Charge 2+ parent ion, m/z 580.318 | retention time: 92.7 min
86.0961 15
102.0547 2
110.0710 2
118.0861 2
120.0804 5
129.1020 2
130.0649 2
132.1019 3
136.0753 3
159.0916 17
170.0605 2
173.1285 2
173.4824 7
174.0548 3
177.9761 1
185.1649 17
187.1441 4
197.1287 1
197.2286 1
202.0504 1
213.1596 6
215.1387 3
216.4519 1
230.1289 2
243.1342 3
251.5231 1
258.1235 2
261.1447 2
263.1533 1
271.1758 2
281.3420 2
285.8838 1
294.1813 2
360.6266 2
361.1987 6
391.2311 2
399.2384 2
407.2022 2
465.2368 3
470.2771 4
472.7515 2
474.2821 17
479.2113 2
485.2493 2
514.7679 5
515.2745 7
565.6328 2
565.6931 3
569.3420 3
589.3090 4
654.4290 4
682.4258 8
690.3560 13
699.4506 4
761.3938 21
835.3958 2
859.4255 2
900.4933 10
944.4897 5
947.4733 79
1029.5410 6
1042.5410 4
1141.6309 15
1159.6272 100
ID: LVWATDWRL
Reliability: very high
Monoisotopic mass: 1158.6186 Da
Explained intensity: 67%
Bond coverage: 6 of 8
Protein match: Cytochrome b-c1 complex subunit 10 (UQCR11, O14957)
Protein positions: 32-40
Organism: Homo sapiens
Precursor neutral mass: 1158.621 Da
Order not shown by the fragments: L1-V2, W7-R8
Assigned peaks: immonium L/I (86.0961), y_1 (132.1019), immonium W (159.0916), a_2 (185.1649), b_2 (213.1596), WA-CO internal (230.1289), WA internal (258.1235), y_2-NH3 (271.1758), b_3 (399.2384), y_7-H2O++ (465.2368), b_4 (470.2771), y_3 (474.2821), b_8++ (514.7679), y_4 (589.3090), y_5 (690.3560), y_6 (761.3938), y_7 (947.4733), precursor (1159.6272)

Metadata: Derived from Homo sapiens. Enzyme field: none; sample not digested. The peptides were measured on Orbitrap Fusion.